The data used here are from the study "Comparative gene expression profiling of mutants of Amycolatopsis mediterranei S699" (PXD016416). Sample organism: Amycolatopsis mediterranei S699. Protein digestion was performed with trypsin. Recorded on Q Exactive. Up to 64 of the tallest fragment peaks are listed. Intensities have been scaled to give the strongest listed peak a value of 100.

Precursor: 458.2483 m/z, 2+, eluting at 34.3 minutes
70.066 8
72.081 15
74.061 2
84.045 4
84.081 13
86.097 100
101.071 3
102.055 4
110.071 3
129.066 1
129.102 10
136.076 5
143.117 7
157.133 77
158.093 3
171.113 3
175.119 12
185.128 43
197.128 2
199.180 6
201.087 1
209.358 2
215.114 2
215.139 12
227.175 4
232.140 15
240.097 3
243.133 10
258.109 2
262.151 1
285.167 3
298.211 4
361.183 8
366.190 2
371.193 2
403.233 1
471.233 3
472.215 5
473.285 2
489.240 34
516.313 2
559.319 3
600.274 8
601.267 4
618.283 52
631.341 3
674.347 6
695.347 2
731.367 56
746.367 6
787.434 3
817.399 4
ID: ALLEQEGR [secure, 99%]
Elemental formula: C38H66N12O14
Calculated mass: 914.4821 Da
Mass error: -0.1 ppm
Intensity explained: 81%
Protein's organism: Amycolatopsis mediterranei
Fragment annotation:
m/z 84.045: imm. E-H2O
m/z 86.097: imm. L/I
m/z 101.071: imm. Q
m/z 102.055: imm. E
m/z 157.133: a2
m/z 158.093: y1-NH3
m/z 175.119: y1
m/z 185.128: b2
m/z 199.180: LL-CO internal
m/z 215.114: y2-NH3
m/z 215.139: LE-CO internal
m/z 227.175: LL internal
m/z 232.140: y2
m/z 240.097: EQ-H2O internal
m/z 243.133: LE internal
m/z 258.109: EQ internal
m/z 298.211: b3
m/z 361.183: y3
m/z 366.190: y6²⁺
m/z 371.193: LEQ internal
m/z 471.233: y4-H2O
m/z 472.215: y4-NH3
m/z 489.240: y4
m/z 600.274: y5-H2O
m/z 618.283: y5
m/z 731.367: y6